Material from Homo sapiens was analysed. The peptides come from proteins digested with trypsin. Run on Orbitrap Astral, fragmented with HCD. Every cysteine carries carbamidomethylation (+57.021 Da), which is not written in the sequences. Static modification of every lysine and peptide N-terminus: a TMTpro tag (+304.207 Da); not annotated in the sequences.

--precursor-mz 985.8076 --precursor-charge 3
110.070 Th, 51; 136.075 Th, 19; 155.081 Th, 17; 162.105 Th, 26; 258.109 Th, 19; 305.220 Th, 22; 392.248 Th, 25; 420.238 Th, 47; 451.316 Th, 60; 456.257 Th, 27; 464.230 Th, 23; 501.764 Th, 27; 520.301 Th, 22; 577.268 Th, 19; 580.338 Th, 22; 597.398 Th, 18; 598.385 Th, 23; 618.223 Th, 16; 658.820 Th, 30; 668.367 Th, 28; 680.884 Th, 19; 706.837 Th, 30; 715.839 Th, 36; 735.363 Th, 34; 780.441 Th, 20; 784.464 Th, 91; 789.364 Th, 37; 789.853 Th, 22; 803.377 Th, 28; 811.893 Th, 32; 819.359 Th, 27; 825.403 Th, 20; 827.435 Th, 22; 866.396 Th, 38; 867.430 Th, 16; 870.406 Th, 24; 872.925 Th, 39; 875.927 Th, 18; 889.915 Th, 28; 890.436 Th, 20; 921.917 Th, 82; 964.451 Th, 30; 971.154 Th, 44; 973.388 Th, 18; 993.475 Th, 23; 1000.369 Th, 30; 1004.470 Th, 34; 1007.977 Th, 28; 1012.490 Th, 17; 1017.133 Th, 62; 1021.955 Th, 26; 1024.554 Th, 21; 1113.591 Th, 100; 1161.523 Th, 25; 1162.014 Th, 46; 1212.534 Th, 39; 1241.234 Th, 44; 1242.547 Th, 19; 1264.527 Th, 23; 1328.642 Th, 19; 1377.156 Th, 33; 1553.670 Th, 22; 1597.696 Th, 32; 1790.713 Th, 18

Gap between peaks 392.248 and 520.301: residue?
Peak-to-peak difference 128.053; matches glutamine (Q), residue mass 128.059.

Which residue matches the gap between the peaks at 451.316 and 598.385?
A difference of 147.069 is observed; it matches phenylalanine (F), residue mass 147.068.

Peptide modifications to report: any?
Yes. To report: oxidation on M11.

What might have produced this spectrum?
  SQLESHSDQNM[Oxidation]HQAEEWFK (near certain)

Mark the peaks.
110.070 -> imm H; 392.248 -> b1; 451.316 -> y1; 520.301 -> b2; 598.385 -> y2; 658.820 -> b9++; 706.837 -> b10-H2O++; 715.839 -> b10++; 784.464 -> y3; 789.364 -> b11++; 921.917 -> b13++; 1021.955 -> b15++; 1113.591 -> y6; 1162.014 -> y16++

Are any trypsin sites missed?
Missed cleavages: none.

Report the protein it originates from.
Neurofilament medium polypeptide (NEFM, P07197), residues 275 to 293.

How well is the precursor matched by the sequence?
Taking 985.8111 as the calculated m/z, the error equals -3.5 ppm.

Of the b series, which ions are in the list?
b1, b2, b9, b10, b11, b13 and b15.